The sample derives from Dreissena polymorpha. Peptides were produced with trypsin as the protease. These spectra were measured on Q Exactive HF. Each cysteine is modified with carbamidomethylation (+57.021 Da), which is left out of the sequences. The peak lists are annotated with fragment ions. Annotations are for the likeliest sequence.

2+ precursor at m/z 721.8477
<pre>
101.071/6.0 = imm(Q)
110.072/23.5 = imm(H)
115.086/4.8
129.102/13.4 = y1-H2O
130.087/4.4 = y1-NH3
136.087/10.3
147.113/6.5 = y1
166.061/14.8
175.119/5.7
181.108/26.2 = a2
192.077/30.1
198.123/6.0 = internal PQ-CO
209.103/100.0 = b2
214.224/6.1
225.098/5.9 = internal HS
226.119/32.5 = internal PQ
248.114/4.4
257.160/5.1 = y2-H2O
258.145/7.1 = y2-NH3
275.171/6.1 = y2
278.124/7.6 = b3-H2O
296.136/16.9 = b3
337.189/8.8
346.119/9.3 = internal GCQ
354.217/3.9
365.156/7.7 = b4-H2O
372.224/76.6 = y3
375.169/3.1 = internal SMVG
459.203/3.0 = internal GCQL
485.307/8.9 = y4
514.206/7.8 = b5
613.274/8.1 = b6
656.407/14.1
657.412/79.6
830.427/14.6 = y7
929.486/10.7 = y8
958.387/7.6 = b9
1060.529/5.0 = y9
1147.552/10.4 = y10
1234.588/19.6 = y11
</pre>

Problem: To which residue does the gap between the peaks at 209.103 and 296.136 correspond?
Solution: The match is serine (S): gap 87.033, residue mass 87.032.

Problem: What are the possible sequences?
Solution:
1) AHSSMVGCQLPQK - 99%

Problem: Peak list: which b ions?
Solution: b2, b3, b5, b6 and b9.

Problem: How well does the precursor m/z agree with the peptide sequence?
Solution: Calculated m/z 721.8476 implies an error of +0.2 ppm.

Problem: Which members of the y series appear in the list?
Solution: y1, y2, y3, y4, y7, y8, y9, y10 and y11.

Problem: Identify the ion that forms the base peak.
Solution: Peak m/z 209.103 -> b2: the first 2 residues (AH), charge 1+.